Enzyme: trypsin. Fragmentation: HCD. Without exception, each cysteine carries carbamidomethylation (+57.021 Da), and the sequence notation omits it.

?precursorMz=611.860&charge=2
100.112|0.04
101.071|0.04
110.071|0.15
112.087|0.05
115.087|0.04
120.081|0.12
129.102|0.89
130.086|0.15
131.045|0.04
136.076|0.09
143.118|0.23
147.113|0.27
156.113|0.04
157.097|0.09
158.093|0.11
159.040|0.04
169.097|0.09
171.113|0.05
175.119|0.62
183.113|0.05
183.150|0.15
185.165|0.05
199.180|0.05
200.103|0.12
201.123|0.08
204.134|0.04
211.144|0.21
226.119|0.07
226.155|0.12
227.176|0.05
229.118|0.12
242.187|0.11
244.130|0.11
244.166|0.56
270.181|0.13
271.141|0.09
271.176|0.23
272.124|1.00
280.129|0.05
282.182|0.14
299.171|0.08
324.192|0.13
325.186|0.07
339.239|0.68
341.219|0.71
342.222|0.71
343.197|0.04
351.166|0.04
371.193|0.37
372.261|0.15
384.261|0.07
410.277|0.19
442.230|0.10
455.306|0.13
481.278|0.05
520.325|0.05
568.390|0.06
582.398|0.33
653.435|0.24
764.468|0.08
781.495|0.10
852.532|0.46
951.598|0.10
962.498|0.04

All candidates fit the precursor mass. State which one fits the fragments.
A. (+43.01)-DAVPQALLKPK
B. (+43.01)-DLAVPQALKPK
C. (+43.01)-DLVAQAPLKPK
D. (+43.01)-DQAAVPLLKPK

C, that is, (+43.01)-DLVAQAPLKPK. Counting the matched b and y ions gives 4 for A, 8 for B, 12 for C and 4 for D.

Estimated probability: 0.99
Annotated peaks:
101.071,imm Q
129.102,y1-H2O
130.086,y1-NH3
131.045,a1
147.113,y1
159.040,b1
226.155,y2-H2O
244.130,a2
244.166,y2
271.141,int AQA
272.124,b2
282.182,int APL
299.171,int VAQ
339.239,int PLK
343.197,a3
371.193,b3
372.261,y3
410.277,int APLK
442.230,b4
481.278,b9-H2O^2
582.398,y5
653.435,y6
764.468,y7-NH3
781.495,y7
852.532,y8
951.598,y9